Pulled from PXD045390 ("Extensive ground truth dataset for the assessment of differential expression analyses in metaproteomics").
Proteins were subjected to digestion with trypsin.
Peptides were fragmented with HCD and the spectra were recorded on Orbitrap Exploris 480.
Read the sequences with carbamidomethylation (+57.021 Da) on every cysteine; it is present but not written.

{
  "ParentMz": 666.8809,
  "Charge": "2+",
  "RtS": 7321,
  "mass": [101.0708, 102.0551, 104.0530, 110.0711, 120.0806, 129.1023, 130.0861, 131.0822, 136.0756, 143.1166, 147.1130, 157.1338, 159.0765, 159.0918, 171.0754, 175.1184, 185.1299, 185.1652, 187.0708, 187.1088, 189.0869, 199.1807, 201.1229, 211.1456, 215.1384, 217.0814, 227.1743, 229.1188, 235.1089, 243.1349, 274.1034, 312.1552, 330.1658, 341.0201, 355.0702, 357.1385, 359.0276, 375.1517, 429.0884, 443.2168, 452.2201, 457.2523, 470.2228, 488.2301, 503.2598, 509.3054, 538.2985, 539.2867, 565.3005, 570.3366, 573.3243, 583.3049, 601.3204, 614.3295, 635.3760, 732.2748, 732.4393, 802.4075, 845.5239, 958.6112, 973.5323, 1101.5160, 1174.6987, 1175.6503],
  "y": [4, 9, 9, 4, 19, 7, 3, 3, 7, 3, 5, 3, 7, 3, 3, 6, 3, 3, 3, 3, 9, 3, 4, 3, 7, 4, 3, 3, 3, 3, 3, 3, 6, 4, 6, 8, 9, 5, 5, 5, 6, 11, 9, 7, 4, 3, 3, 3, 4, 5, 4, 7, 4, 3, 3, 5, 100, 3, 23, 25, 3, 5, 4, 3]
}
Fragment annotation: 120.0806 = Imm-F; 131.0822 = a2; 159.0765 = b2; 175.1184 = y1; 189.0869 = internal N[Deamidated]T-CO; 199.1807 = internal LL-CO; 201.1229 = internal IS; 211.1456 = internal LP; 215.1384 = internal TL; 217.0814 = internal N[Deamidated]T; 227.1743 = internal LL; 235.1089 = internal SF; 274.1034 = b3; 312.1552 = internal N[Deamidated]TL-H2O; 330.1658 = internal N[Deamidated]TL; 357.1385 = b4-H2O; 375.1517 = b4; 470.2228 = b5-H2O; 488.2301 = b5; 573.3243 = a6; 583.3049 = b6-H2O; 601.3204 = b6; 732.4393 = y6; 845.5239 = y7; 958.6112 = y8
Candidate: TGN[Deamidated]TLLPISFLR
Assignment confidence: secure
Also possible: none
Mods: deamidation on N3
Chemical formula: C61H101N15O18
Mass error: +1.8 ppm
Matched intensity: 61%
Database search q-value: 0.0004
Observed mass: 1331.747 Da